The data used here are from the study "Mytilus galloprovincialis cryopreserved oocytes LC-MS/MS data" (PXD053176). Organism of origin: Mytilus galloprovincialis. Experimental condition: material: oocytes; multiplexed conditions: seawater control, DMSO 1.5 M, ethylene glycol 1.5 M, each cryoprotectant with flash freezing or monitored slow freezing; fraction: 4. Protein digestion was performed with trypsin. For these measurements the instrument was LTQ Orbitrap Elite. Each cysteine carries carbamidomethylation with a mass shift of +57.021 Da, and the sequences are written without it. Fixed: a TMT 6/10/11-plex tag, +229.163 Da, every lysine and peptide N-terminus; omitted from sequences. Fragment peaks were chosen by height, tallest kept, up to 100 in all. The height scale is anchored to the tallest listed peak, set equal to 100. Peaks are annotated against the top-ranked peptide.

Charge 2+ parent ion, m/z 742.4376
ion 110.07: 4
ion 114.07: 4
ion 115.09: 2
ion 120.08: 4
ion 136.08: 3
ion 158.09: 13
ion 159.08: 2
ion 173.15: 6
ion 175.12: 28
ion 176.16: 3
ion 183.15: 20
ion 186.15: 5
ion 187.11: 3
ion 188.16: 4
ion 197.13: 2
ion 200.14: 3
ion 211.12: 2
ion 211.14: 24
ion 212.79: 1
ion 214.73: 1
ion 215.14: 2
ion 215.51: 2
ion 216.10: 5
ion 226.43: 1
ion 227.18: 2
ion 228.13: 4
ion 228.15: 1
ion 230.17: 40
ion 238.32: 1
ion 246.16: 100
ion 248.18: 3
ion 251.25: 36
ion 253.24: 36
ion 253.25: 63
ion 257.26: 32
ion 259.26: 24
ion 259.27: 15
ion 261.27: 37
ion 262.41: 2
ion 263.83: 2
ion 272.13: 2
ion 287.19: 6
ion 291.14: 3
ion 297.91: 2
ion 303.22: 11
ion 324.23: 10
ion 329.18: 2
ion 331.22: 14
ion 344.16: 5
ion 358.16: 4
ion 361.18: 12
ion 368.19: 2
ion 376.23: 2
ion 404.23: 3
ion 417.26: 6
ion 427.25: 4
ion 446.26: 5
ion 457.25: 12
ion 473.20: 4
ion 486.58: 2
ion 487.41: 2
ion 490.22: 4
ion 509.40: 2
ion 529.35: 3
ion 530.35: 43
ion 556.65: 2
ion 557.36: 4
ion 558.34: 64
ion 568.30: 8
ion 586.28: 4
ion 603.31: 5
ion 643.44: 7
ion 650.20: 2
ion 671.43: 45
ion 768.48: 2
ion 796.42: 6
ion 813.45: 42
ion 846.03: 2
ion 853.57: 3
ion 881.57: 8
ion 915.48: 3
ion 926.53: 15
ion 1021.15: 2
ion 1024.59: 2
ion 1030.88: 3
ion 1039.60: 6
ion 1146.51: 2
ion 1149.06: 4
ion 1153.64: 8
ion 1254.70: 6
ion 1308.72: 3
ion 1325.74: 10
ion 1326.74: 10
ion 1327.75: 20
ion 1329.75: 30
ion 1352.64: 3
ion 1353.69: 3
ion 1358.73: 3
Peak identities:
m/z 158.09: y1-NH3
m/z 175.12: y1
m/z 183.15: internal-IP-CO
m/z 200.14: internal-NI-CO
m/z 211.14: internal-IP
m/z 227.18: internal-II
m/z 228.13: internal-NI
m/z 228.15: y2-H2O
m/z 230.17: tag ion
m/z 246.16: y2
m/z 303.22: a1
m/z 324.23: internal-IIP
m/z 331.22: b1
m/z 344.16: y3-NH3
m/z 358.16: internal-IED
m/z 361.18: y3
m/z 417.26: a2
m/z 427.25: b2-H2O
m/z 473.20: y4-NH3
m/z 490.22: y4
m/z 530.35: a3
m/z 558.34: b3
m/z 568.30: internal-PIIED
m/z 586.28: y5-NH3
m/z 603.31: y5
m/z 643.44: a4
m/z 671.43: b4
m/z 768.48: b5
m/z 796.42: y7-NH3
m/z 813.45: y7
m/z 853.57: a6
m/z 881.57: b6
m/z 926.53: y8
m/z 1039.60: y9
Best match: TNIIPIIEDAR, firm
Chemical formula: C63[13C]4H115N16[15N]O20 | Theoretical neutral mass: 1482.8609 Da | Bonds covered: 10 of 10 | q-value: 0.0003 | From protein: rRNA 2'-O-methyltransferase fibrillarin (MGAL_10B073723, A0A8B6ENU1) | Organism: Mytilus galloprovincialis | Precursor neutral mass: 1482.861 Da